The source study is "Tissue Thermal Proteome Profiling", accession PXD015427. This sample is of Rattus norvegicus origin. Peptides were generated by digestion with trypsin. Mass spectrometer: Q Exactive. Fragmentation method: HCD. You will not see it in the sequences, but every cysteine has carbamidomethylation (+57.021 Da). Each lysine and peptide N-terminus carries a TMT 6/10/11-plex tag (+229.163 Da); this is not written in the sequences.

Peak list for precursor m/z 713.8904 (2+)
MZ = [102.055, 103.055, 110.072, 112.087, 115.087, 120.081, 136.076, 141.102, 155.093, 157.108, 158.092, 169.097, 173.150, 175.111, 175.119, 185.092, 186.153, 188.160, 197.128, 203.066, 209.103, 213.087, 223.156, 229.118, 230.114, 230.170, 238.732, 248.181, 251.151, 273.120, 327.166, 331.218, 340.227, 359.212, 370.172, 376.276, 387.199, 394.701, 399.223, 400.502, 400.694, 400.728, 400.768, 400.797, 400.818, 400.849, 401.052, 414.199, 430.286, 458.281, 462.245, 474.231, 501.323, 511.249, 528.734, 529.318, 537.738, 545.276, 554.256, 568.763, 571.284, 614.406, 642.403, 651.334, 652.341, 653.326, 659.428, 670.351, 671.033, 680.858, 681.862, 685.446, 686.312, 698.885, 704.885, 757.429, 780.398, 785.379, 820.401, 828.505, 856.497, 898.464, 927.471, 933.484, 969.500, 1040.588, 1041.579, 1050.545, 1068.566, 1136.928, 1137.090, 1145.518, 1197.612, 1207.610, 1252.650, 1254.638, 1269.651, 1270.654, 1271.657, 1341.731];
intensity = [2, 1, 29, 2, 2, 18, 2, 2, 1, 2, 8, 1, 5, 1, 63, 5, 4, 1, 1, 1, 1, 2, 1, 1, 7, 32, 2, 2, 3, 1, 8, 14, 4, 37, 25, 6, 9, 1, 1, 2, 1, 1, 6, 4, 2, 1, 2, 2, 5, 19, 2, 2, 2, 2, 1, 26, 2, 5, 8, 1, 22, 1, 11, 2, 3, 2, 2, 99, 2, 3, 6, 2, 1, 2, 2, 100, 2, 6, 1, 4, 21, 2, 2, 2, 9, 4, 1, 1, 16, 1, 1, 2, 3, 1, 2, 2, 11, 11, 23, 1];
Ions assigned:
ion	m/z
y1 +R	175.119
y3 +PD	387.199
y4 +S	474.231
y5 +P	571.284
y6 +V	670.351
y7 +D	785.379
y8 +L	898.464
y9 +A	969.500
y10 +V	1068.566
b1 +E	359.212
b2 +V	458.281
b3 +A	529.318
b4 +L	642.403
b5 +D	757.429
b6 +V	856.497
b8 +PS	1040.588
y1-18	157.108
y1-17	158.092
y2-17	273.120
y3-17	370.172
y5-17	554.256
y6-18	652.341
y6-17	653.326
y6-17^2	327.166
a1	331.218
a2	430.286
a3	501.323
a4	614.406
a6	828.505
prec-18^2	704.885
internal PS	185.092
internal VP	197.128
internal PD	213.087
internal LD	229.118
internal VALD	399.223
imm(E)	102.055
imm(R-17)	112.087
intact tag	230.170
Rank 1: EVALDVPSPDR (prob. 0.99)
Matched intensity: 72% | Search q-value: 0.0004 | Source protein: Complex I intermediate-associated protein 30, mitochondrial (Ndufaf1, A6HPG9) | Species: Rattus norvegicus | Neutral mass: 1425.766 Da | Residues the ladder does not order: P9-D10